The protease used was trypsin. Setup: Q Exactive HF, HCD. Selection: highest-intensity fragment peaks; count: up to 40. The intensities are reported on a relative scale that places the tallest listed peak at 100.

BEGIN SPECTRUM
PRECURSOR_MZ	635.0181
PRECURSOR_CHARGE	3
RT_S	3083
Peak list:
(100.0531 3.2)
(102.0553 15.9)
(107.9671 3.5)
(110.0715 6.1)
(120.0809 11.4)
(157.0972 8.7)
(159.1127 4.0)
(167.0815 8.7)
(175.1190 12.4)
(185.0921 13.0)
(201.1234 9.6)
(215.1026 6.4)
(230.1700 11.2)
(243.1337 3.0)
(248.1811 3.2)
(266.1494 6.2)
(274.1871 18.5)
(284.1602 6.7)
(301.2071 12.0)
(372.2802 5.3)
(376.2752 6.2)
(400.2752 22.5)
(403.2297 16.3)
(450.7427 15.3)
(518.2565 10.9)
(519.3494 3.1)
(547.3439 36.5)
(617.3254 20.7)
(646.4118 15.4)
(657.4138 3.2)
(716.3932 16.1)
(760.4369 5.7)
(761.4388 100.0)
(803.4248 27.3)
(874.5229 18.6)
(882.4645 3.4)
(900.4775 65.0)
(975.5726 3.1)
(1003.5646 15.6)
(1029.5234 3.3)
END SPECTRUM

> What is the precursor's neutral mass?
Take the m/z, subtract 1.00728, multiply what remains by 3, and you get 1902.032 Da.

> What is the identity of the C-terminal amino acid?
Arginine, R.

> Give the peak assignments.
y1	175.1190
y2	274.1871
y3	403.2297
y4	518.2565
y5	617.3254
y6	716.3932
y7	803.4248
y8	900.4775
y8^2+	450.7427
y9	1029.5234
b1	301.2071
b2	400.2752
b3	547.3439
b4	646.4118
b5	761.4388
b6	874.5229
b7	1003.5646
y8-H2O	882.4645
a2	372.2802
a3	519.3494
a7	975.5726
internal PS-CO	157.0972
internal PS-H2O	167.0815
internal PS	185.0921
internal VD	215.1026
internal LE	243.1337
internal PSV-H2O	266.1494
internal PSV	284.1602
immonium E	102.0553
immonium F	120.0809
whole tag	230.1700

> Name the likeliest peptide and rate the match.
(+229.16)-AVFVDLEPSVVDEVR, probability 99%

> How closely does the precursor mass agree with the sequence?
theoretical_mz=635.0173; error=+1.2 ppm.

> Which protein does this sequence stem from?
Tubulin alpha chain (F5ANI9), residues 65 to 79.